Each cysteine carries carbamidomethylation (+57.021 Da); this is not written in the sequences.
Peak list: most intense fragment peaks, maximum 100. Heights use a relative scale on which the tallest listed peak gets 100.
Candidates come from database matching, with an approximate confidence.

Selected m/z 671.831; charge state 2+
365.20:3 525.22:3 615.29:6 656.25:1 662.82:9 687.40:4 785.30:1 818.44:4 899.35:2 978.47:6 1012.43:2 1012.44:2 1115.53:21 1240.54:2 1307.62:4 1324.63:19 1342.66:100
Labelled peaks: precursor (1342.66); y10 (1115.53); precursor-H2O++ (662.82); y9 (978.47); y11++ (615.29); y8 (818.44); y7 (687.40); b3 (365.20); b4 (525.22); b9 (1012.44); b8 (899.35)
Leading candidate: LNHCMGEGLLAK
Reliability: 99%
Share of listed intensity explained: 84% | Source protein: Tryptophan synthase beta chain (trpB, B2UM74) | Taxon: Akkermansia muciniphila

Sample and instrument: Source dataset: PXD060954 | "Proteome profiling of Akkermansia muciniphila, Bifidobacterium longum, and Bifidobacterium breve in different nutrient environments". The sample was prepared from Akkermansia muciniphila ATCC BAA-835. The sample: strain: ATCC BAA-835; treatment: monoculture; medium: BHI base medium; material: cell pellet; time: 24 h. The digestion used trypsin. Instrument used: timsTOF Pro.